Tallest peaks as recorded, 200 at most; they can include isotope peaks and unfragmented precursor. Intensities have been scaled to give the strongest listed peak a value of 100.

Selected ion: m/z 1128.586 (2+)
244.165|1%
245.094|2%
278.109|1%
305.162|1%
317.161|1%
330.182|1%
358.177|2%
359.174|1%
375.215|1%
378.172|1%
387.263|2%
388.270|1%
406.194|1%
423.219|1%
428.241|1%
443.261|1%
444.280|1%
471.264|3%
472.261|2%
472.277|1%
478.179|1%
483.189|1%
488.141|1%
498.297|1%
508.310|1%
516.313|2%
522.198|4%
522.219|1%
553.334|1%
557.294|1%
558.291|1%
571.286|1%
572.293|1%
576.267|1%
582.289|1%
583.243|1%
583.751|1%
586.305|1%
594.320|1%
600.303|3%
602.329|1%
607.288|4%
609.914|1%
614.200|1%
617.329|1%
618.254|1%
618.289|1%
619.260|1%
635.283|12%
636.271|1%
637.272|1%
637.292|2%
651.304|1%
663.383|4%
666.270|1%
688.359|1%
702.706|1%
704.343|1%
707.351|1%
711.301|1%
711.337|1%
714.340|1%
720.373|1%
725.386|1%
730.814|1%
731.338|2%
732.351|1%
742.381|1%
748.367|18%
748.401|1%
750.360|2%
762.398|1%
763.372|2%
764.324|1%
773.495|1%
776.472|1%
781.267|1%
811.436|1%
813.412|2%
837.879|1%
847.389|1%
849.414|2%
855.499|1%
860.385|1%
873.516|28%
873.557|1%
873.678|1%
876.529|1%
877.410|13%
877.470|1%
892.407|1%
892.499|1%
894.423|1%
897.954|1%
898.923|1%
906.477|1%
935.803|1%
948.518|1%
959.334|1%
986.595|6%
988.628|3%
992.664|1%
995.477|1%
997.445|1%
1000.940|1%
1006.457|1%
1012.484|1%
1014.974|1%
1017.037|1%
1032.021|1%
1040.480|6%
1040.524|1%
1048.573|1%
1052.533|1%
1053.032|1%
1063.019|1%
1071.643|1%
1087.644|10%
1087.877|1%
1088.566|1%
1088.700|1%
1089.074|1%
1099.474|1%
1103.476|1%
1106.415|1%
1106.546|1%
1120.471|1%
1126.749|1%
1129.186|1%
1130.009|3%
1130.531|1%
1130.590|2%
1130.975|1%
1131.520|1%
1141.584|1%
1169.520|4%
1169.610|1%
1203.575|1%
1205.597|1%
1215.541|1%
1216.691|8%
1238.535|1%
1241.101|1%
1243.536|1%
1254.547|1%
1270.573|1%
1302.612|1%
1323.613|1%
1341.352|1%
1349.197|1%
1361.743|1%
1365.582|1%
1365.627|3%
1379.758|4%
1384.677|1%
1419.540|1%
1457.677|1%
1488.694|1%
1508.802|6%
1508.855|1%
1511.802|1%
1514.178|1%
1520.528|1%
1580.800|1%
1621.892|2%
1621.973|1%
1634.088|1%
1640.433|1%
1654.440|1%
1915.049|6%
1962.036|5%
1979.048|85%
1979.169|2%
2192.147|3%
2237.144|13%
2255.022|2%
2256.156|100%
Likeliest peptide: YNPM[+15.9949]LIEYETLPIFELVR
Chance of being right: 0.99
Mods: oxidation on M4
Calculated monoisotopic mass: 2255.1548 Da
Backbone bonds with an ion: 12 of 17
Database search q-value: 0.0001
Stretches of unproven order: Y1-N2, P3-M4, E15-R18
Fragment ions: 245.09 int. PM[+15.9949], 278.11 b2, 358.18 int. PM[+15.9949]L, 406.19 int. IEY, 471.26 int. PM[+15.9949]LI, 498.30 y4-H2O, 516.31 y4, 522.20 b4, 571.29 b5-CH4SO, 600.30 int. PM[+15.9949]LIE, 607.29 a5, 618.25 b5-NH3, 619.26 b5-NH3 M+1, 635.28 b5, 663.38 y5, 720.37 a6, 731.34 b6-NH3, 748.37 b6, 763.37 int. PM[+15.9949]LIEY, 776.47 y6, 811.44 y13^2+, 813.41 b7-CH4SO, 849.41 a7, 855.50 y7-H2O, 860.39 b7-NH3, 873.52 y7, 877.41 b7, 986.60 y8, 1012.48 a8, 1040.48 b8, 1087.64 y9, 1169.52 b9, 1216.69 y10, 1270.57 b10, 1361.74 y11-H2O, 1365.63 b11-H2O, 1379.76 y11, 1508.80 y12, 1621.89 y13, 1915.05 y16-CH4SO, 1962.04 y16-NH3, 1979.05 y16, 2256.16 precursor

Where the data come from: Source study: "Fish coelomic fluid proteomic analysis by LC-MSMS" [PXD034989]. The protease here was trypsin. The mass spectrometer used for acquisition was timsTOF Pro.